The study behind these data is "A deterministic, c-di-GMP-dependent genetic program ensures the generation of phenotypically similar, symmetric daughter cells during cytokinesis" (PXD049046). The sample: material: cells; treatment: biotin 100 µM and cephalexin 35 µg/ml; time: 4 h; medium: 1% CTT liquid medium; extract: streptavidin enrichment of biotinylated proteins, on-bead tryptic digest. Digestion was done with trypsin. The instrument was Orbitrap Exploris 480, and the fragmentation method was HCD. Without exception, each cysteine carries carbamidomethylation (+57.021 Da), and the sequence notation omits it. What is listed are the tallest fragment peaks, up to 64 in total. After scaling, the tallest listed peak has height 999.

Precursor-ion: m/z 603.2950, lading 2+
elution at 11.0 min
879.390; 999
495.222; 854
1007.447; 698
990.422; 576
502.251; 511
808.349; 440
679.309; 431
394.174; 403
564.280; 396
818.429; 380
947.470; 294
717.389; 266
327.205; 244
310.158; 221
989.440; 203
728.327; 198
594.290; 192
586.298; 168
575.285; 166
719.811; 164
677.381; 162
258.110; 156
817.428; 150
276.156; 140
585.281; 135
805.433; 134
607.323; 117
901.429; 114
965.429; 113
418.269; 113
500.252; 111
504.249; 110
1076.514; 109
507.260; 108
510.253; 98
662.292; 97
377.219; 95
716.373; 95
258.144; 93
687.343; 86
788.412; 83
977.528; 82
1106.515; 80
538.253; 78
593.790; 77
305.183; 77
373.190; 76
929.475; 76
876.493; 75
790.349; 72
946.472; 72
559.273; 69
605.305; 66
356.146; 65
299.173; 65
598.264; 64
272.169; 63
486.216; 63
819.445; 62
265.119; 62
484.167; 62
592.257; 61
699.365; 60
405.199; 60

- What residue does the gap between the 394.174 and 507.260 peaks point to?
  The gap comes to 113.086. The residue that fits is leucine or isoleucine (L/I), residue mass 113.084.

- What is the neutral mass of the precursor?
  1204.575 Da, the result of (m/z minus 1.00728) times 2.

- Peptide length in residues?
  Residue count: 11.

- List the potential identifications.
  1. VVQAEDGLCSK (confidence 0.99)

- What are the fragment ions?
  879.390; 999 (y8)
495.222; 854 (y9-H2O++)
1007.447; 698 (y9)
990.422; 576 (y9-NH3)
502.251; 511 (?)
808.349; 440 (y7)
679.309; 431 (y6)
394.174; 403 (y3)
564.280; 396 (y5)
818.429; 380 (?)
947.470; 294 (?)
717.389; 266 (?)
327.205; 244 (b3)
310.158; 221 (?)
989.440; 203 (y9-H2O)
728.327; 198 (?)
594.290; 192 (parent-H2O++)
586.298; 168 (?)
575.285; 166 (?)
719.811; 164 (?)
677.381; 162 (?)
258.110; 156 (?)
817.428; 150 (?)
276.156; 140 (?)
585.281; 135 (?)
805.433; 134 (?)
607.323; 117 (?)
901.429; 114 (?)
965.429; 113 (?)
418.269; 113 (?)
500.252; 111 (?)
504.249; 110 (?)
1076.514; 109 (?)
507.260; 108 (y4)
510.253; 98 (b5-NH3)
662.292; 97 (?)
377.219; 95 (?)
716.373; 95 (?)
258.144; 93 (?)
687.343; 86 (?)
788.412; 83 (?)
977.528; 82 (?)
1106.515; 80 (y10)
538.253; 78 (?)
593.790; 77 (?)
305.183; 77 (?)
373.190; 76 (?)
929.475; 76 (?)
876.493; 75 (?)
790.349; 72 (y7-H2O)
946.472; 72 (?)
559.273; 69 (?)
605.305; 66 (?)
356.146; 65 (?)
299.173; 65 (int(VQA))
598.264; 64 (?)
272.169; 63 (?)
486.216; 63 (?)
819.445; 62 (?)
265.119; 62 (?)
484.167; 62 (?)
592.257; 61 (?)
699.365; 60 (?)
405.199; 60 (?)
Probable co-eluting peptide: GAEETLTPEEK/2 at m/z 602.29, with 258.110 (b3) | 276.156 (y2) | 405.199 (y3) | 502.251 (y4) | 817.428 (y7) | 946.472 (y8)